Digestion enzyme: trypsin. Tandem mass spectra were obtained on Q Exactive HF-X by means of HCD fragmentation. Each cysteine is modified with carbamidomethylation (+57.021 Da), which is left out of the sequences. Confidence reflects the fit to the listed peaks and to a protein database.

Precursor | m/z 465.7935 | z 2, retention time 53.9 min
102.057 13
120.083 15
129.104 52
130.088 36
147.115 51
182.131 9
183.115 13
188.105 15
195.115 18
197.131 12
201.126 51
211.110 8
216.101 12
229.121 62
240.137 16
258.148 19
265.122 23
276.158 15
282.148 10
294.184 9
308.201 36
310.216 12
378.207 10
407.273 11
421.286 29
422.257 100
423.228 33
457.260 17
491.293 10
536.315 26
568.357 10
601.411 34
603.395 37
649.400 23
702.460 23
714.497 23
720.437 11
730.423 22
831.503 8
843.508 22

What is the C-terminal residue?
That is lysine (K).

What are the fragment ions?
147.12	y1 +K
294.18	y2 +F
407.27	y3 +L
603.40	y5 +PV
702.46	y6 +V
831.50	y7 +E
229.12	b2 +VE
129.10	y1-H2O
130.09	y1-NH3
211.11	b2-H2O
201.13	a2
310.22	int(PVL)
102.06	Imm-E
120.08	Imm-F

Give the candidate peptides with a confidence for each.
1. VEVPVLFK (almost certain)

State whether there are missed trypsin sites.
None.

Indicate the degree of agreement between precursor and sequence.
The error is +14.9 ppm, given a calculated m/z of 465.7866.

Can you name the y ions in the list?
y1, y2, y3, y5, y6 and y7.